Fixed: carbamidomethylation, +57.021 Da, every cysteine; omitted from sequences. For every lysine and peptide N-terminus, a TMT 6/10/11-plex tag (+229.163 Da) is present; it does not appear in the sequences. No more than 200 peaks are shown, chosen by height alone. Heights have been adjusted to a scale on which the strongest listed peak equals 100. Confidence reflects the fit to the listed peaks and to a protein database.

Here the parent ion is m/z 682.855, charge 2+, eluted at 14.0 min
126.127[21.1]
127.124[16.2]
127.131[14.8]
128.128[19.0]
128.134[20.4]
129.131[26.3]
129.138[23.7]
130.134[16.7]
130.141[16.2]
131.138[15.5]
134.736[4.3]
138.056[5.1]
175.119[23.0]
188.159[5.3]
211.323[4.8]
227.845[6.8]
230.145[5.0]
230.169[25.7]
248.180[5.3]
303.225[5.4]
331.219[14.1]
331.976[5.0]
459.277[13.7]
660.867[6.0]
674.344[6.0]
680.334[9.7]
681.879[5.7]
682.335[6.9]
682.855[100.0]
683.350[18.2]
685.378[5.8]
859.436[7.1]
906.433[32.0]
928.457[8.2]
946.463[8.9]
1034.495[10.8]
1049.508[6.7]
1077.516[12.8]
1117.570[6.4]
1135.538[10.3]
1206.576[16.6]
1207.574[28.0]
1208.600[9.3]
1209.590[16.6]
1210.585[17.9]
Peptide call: TQPESSSMLR (99%)
Chemical formula: C53[13C]4H98N15[15N]O20S | Intensity explained: 72% | Bond coverage: 7 of 9 | Source protein: Alpha-1,6-mannosylglycoprotein 6-beta-N-acetylglucosaminyltransferase A (MGAT5, Q09328) | Species: Homo sapiens | Measured neutral mass: 1363.695 Da | Order taken from the database: P3-E4
Assignments:
175.119 → y1
680.334 → y6
906.433 → y8
1034.495 → y9
331.219 → b1
459.277 → b2
685.378 → b4
859.436 → b6
946.463 → b7
1077.516 → b8
928.457 → b7-H2O
303.225 → a1
1049.508 → a8
674.344 → p-NH3 2+
682.855 → p 2+
230.169 → cleaved tag
126.127 → tag reporter
127.124 → tag reporter
127.131 → tag reporter
128.128 → tag reporter
128.134 → tag reporter
129.131 → tag reporter
129.138 → tag reporter
130.134 → tag reporter
130.141 → tag reporter
131.138 → tag reporter

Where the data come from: In terms of species, the sample is from Homo sapiens. Sample details: material: vitreous humor. Enzyme used for proteolysis: trypsin. Note that the data were acquired on Orbitrap Exploris 480 with HCD fragmentation.